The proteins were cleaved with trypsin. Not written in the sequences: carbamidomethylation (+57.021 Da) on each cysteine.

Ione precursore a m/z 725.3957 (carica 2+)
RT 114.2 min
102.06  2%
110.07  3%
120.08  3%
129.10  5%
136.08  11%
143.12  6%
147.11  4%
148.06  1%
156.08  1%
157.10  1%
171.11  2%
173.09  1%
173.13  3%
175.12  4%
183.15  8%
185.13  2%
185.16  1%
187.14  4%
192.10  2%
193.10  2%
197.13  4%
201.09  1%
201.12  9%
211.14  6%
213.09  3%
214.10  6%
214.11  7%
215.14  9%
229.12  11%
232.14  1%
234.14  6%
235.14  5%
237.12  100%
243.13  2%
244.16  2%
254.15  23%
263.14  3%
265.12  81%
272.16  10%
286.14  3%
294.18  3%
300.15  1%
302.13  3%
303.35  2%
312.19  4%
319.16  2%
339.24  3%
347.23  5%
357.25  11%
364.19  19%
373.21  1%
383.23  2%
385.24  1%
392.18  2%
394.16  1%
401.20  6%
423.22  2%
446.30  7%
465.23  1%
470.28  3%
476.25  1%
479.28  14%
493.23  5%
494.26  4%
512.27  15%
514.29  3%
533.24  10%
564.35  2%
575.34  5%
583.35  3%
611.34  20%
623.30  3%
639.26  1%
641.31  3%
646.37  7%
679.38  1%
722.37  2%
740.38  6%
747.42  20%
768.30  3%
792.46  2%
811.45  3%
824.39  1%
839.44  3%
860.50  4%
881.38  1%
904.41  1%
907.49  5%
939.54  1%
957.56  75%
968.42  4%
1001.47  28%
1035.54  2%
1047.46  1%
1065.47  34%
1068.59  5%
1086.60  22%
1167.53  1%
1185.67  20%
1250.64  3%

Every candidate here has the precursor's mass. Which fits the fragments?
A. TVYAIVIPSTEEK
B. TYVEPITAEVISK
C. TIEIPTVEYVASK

Choice B (TYVEPITAEVISK). Counting the matched b and y ions gives 4 for A, 15 for B and 3 for C.

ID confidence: confident, 99%
Peak labels:
m/z 147.11: y1
m/z 234.14: y2
m/z 347.23: y3
m/z 446.30: y4
m/z 575.34: y5
m/z 646.37: y6
m/z 747.42: y7
m/z 860.50: y8
m/z 957.56: y9
m/z 479.28: y9(2+)
m/z 1086.60: y10
m/z 1185.67: y11
m/z 265.12: b2
m/z 364.19: b3
m/z 493.23: b4
m/z 129.10: y1-H2O
m/z 939.54: y9-H2O
m/z 470.28: y9-H2O(2+)
m/z 1068.59: y10-H2O
m/z 237.12: a2
m/z 465.23: a4
m/z 173.09: int(TA)
m/z 173.13: int(IS-CO)
m/z 183.15: int(PI-CO)
m/z 187.14: int(IT-CO)
m/z 197.13: int(IT-H2O)
m/z 201.09: int(AE)
m/z 201.12: int(IS)
m/z 211.14: int(PI)
m/z 215.14: int(IT)
m/z 229.12: int(VE)
m/z 235.14: int(YV-CO)
m/z 263.14: int(YV)
m/z 294.18: int(PIT-H2O)
m/z 300.15: int(AEV)
m/z 302.13: int(TAE)
m/z 312.19: int(PIT)
m/z 383.23: int(PITA)
m/z 392.18: int(YVE)
m/z 401.20: int(TAEV)
m/z 512.27: int(PITAE)
m/z 611.34: int(PITAEV)
m/z 102.06: immonium E
m/z 136.08: immonium Y